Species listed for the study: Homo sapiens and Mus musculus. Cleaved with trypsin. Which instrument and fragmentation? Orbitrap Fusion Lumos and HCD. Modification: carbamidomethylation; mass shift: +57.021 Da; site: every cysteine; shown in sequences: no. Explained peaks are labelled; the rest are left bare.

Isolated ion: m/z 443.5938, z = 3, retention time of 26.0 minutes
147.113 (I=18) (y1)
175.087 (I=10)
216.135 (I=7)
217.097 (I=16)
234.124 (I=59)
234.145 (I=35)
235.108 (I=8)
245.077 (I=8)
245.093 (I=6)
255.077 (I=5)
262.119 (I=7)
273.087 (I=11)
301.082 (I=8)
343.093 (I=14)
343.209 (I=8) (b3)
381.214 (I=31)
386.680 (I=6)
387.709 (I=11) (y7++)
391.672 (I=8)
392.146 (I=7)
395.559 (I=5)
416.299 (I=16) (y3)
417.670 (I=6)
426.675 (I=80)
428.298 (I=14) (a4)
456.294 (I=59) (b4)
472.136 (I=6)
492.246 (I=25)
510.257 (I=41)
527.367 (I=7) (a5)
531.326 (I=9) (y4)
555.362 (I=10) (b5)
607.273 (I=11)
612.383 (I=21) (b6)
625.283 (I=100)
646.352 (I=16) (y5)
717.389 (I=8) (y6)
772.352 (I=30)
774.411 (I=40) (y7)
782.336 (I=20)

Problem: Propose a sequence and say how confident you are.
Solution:
#1 RVSLVGADDLRK: 0.99
Probable co-eluting peptide: NFDEFSK/2 at m/z 443.70, with y2 234.145, b2 262.119, y3 381.214, y4 510.257, y5 625.283, y6 772.352